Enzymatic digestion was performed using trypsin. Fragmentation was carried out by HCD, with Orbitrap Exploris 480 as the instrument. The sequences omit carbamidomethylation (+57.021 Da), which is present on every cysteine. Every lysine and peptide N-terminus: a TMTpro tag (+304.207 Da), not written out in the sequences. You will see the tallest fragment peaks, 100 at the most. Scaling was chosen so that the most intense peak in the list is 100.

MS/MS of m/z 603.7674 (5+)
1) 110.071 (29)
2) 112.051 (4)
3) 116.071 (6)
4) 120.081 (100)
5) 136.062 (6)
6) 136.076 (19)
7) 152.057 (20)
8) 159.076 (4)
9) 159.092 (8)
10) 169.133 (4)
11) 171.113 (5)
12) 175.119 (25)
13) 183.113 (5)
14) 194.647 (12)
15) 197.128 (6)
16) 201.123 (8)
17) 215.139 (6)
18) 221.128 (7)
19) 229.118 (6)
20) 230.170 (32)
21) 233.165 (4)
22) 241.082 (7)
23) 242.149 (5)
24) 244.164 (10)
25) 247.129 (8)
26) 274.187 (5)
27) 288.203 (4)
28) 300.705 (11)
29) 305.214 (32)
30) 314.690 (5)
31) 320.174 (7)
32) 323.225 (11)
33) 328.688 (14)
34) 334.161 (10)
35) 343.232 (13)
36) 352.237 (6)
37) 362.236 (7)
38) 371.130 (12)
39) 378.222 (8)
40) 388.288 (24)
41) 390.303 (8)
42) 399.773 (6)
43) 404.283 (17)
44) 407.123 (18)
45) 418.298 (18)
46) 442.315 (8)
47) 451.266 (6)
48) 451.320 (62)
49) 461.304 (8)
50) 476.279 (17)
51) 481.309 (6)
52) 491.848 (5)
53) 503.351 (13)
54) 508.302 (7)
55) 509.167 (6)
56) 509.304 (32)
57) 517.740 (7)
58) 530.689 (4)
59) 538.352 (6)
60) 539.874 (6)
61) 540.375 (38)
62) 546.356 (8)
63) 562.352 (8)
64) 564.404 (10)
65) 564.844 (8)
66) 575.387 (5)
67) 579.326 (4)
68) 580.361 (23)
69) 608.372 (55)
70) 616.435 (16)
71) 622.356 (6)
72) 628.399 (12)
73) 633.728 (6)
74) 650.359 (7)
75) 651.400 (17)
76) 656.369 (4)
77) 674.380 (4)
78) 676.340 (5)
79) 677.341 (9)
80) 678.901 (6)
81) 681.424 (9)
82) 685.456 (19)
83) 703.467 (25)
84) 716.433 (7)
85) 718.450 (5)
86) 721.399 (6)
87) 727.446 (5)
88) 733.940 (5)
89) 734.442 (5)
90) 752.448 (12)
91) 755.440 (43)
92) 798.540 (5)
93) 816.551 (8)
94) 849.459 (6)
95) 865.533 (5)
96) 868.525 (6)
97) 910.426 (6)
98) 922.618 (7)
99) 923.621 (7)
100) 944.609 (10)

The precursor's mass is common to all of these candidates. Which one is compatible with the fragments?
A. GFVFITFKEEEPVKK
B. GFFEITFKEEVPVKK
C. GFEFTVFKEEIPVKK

Choice A (GFVFITFKEEEPVKK). Matched b and y ions stand at 12 for A, 7 for B and 7 for C.

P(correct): 99%
Interpreted peaks:
- F immonium, 120.081
- cleaved tag, 305.214
- b1, 362.236
- y2^2, 442.315
- y1, 451.320
- a2, 481.309
- y3^2, 491.848
- b2, 509.304
- y4^2, 540.375
- b3, 608.372
- y8^3, 633.728
- TFK internal, 681.424
- y10^3, 716.433
- a4, 727.446
- y7^2, 733.940
- y7^2 iso1, 734.442
- b4, 755.440
- b5, 868.525